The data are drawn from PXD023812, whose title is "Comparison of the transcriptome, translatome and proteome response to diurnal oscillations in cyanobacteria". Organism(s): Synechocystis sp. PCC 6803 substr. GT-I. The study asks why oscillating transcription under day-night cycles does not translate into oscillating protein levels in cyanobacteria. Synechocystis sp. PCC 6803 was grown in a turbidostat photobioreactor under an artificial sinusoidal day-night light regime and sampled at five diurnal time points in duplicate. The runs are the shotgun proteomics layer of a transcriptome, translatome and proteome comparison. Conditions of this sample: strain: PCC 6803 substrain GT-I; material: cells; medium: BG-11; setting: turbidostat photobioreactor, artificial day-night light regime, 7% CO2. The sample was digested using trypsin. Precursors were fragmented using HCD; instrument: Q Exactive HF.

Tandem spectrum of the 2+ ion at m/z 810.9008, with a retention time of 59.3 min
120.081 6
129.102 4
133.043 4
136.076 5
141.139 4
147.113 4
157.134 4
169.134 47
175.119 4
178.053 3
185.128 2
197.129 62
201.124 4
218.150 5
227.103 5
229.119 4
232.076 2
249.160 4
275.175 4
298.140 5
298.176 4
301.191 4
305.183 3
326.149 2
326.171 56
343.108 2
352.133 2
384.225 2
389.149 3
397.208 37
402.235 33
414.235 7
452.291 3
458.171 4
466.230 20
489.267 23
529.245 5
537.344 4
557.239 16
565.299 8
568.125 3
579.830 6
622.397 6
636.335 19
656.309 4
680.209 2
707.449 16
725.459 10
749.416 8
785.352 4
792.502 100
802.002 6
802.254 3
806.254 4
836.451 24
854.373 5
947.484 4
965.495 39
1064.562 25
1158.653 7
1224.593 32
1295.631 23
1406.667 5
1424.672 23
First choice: (+26)-VAEAC(cam)VESLFSPSAK
Assignment confidence: good
Calculated mass: 1619.7865 Da
Intensity explained: 67%
Backbone bonds with an ion: 13 of 14
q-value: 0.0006
Source protein: Ycf39 protein (ycf39, P74029)
Position in protein: 180-194
Observed mass: 1619.787 Da
Peak assignments:
ion	m/z
imm(F)	120.08
y1-H2O	129.10
imm(C(cam))	133.04
y1	147.11
a2	169.13
b2	197.13
y2-NH3	201.12
y2	218.15
int(VE)	229.12
int(AC(cam))	232.08
a3	298.18
y3	305.18
b3	326.17
y4-H2O	384.23
int(C(cam)VE)	389.15
b4	397.21
y4	402.24
y5	489.27
a5	529.25
b5	557.24
y6	636.34
b6	656.31
y7	749.42
b7	785.35
y8	836.45
b8-H2O	854.37
y9-H2O	947.48
y9	965.50
y10	1064.56
y11	1224.59
y12	1295.63
y13-H2O	1406.67
y13	1424.67